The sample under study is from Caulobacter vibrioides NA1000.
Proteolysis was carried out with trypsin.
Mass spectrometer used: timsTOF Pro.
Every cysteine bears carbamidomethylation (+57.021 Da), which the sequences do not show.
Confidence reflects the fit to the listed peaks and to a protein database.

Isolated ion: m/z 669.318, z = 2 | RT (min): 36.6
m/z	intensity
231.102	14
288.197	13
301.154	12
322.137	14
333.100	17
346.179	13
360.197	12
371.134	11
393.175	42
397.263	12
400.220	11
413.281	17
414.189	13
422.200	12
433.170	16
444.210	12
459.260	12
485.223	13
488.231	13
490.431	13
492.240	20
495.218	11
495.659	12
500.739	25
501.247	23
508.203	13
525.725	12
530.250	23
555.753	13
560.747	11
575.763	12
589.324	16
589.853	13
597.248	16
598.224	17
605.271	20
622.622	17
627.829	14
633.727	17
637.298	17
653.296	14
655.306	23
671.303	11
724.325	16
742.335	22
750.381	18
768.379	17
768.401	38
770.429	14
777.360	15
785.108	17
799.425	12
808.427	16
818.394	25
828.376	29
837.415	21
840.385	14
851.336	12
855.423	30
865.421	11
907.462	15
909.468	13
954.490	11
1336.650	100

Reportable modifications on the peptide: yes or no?
Modifications to report: none.

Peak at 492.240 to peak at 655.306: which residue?
The peaks are 163.066 apart, matching tyrosine (Y) with residue mass 163.063.

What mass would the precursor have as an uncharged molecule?
1336.621 Da, found by subtracting 1.00728 from the m/z and multiplying the difference by 2.

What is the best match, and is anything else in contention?
YQTVYISYAET
Assignment confidence: 98%
Other candidates: none close

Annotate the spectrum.
- internal SYA, 322.14
- b3, 393.18
- b4, 492.24
- b5-H2O, 637.30
- b5, 655.31
- b6-H2O, 750.38
- y7-H2O, 828.38
- b7-H2O, 837.42
- b7, 855.42

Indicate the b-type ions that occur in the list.
b3, b4, b5 and b7.